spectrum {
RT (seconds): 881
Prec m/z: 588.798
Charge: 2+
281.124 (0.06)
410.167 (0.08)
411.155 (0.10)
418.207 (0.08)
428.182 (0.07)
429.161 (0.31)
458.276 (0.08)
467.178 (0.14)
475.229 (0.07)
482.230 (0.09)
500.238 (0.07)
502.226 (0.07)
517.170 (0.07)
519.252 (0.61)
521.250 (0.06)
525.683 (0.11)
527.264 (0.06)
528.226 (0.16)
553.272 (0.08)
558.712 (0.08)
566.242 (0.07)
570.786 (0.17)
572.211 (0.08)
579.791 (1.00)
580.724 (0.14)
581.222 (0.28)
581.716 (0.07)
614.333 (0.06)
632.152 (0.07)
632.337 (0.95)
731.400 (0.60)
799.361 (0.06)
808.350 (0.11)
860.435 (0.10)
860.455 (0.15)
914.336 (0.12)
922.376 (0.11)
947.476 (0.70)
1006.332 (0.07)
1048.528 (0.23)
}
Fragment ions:
y3+ +QDR 418.207
y4+ +T 519.252
y5+ +L 632.337
y6+ +V 731.400
y7+ +E 860.455
y8+ +S 947.476
y9+ +T 1048.528
y4-NH3+ 502.226
y5-H2O+ 614.333
b4-H2O+ 428.182
b4-NH3+ 429.161
b5-NH3+ 528.226
p-H2O++ 579.791
Top hit: QTSEVLTQDR
Certainty: confident
Close rivals: n/a
Mods: none; Chemical formula: C47H81N15O20; Monoisotopic mass: 1175.5782 Da; Neutral mass: 1175.581 Da; Stretches of unproven order: Q8-R10

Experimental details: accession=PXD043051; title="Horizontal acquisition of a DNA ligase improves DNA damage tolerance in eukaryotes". Sample organism: Adineta vaga. Recorded for this sample: material: whole animal soluble protein extract. Proteolysis was carried out with trypsin. Instrument of acquisition: timsTOF Pro.